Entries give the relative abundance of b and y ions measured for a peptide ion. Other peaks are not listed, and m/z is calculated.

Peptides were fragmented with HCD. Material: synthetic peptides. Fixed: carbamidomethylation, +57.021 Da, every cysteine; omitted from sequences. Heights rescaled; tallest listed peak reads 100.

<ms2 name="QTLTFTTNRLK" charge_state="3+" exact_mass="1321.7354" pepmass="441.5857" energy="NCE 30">
<mz>147.113 230.114 260.197 265.674 316.198 366.722 416.298 440.256 490.780 530.341 547.322 588.822 591.314 597.846 631.389 732.436 879.505 980.552</mz>
<intensity>17 4 6 2 18 42 6 71 84 46 29 6 1 5 100 97 28 14</intensity>
<ion>"y1" "b2" "y2" "y4²⁺" "y5²⁺" "y6²⁺" "y3" "y7²⁺" "y8²⁺" "y4" "y9²⁺" "b10²⁺" "b5" "y10²⁺" "y5" "y6" "y7" "y8"</ion>
</ms2>

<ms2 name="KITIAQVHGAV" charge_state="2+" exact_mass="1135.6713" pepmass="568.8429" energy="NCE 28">
<mz>118.086 189.123 242.186 246.145 343.234 383.204 446.274 456.318 474.785 482.272 504.795 510.303 527.355 610.331 655.414 681.368 754.482 794.452 891.541 895.500 1008.584</mz>
<intensity>3 1 26 4 8 36 40 12 43 11 2 83 7 12 5 35 16 18 10 100 29</intensity>
<ion>"y1" "y2" "b2" "y3" "b3" "y4" "b8²⁺" "b4" "b9²⁺" "y5" "y10²⁺" "b10²⁺" "b5" "y6" "b6" "y7" "b7" "y8" "b8" "y9" "y10"</ion>
</ms2>

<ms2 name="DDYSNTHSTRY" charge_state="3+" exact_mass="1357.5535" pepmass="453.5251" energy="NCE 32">
<mz>182.081 231.061 332.164 338.182 382.688 439.230 439.709 483.225 526.262 564.757 622.271 663.321 764.369 878.411 965.444</mz>
<intensity>3 34 39 7 27 17 29 94 100 32 4 59 37 17 17</intensity>
<ion>"y1" "b2" "y5²⁺" "y2" "y6²⁺" "y3" "y7²⁺" "y8²⁺" "y4" "y9²⁺" "y10²⁺" "y5" "y6" "y7" "y8"</ion>
</ms2>

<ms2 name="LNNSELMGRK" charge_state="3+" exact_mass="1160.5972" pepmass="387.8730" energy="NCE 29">
<mz>147.113 228.134 246.142 302.684 360.235 367.205 410.721 429.209 467.742 491.276 524.764 558.252 604.360 733.403 820.435</mz>
<intensity>19 16 3 13 59 7 23 2 42 100 36 2 90 43 51</intensity>
<ion>"y1" "b2" "y4²⁺" "y5²⁺" "y3" "y6²⁺" "y7²⁺" "b4" "y8²⁺" "y4" "y9²⁺" "b5" "y5" "y6" "y7"</ion>
</ms2>

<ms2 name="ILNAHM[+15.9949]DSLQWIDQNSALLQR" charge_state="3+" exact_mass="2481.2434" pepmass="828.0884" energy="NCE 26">
<mz>175.119 227.175 303.178 341.218 416.262 449.708 465.262 506.250 522.775 529.346 549.314 570.279 579.317 600.383 663.319 672.357 687.415 696.350 719.861 736.386 777.375 801.458 811.377 841.404 898.409 929.516 941.941 977.460 1011.493 1034.002 1036.005 1044.543 1128.545 1139.551 1157.627 1325.631 1343.707 1438.715 1553.742</mz>
<intensity>22 6 21 2 28 2 5 4 100 21 3 28 4 20 42 6 31 2 9 2 5 37 5 3 13 27 4 2 19 1 17 100 24 64 29 16 13 11 3</intensity>
<ion>"y1" "b2" "y2" "b3" "y3" "b8²⁺" "y8²⁺" "b9²⁺" "y9²⁺" "y4" "b5" "b10²⁺" "y10²⁺" "y5" "b11²⁺" "y11²⁺" "y6" "b6" "b12²⁺" "y12²⁺" "b13²⁺" "y7" "b7" "b14²⁺" "b8" "y8" "b16²⁺" "b17²⁺" "b9" "b18²⁺" "y17²⁺" "y9" "y19²⁺" "b10" "y10" "b11" "y11" "b12" "b13"</ion>
</ms2>

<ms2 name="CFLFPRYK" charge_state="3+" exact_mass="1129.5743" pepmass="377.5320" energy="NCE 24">
<mz>147.113 282.169 308.106 355.703 412.245 421.190 466.277 485.779 492.742 563.330 710.398</mz>
<intensity>13 37 12 56 28 9 4 20 3 100 34</intensity>
<ion>"y1" "y4²⁺" "b2" "y5²⁺" "y6²⁺" "b3" "y3" "y7²⁺" "b7²⁺" "y4" "y5"</ion>
</ms2>

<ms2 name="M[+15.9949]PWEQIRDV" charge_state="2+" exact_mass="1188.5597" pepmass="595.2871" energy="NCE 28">
<mz>118.086 233.113 245.095 389.214 431.175 473.243 479.234 502.298 521.769 536.748 560.217 630.357 759.400 801.360 945.479 1042.532</mz>
<intensity>2 4 14 26 16 12 3 21 49 16 5 47 100 3 65 25</intensity>
<ion>"y1" "y2" "b2" "y3" "b3" "y7²⁺" "b7²⁺" "y4" "y8²⁺" "b8²⁺" "b4" "y5" "y6" "b6" "y7" "y8"</ion>
</ms2>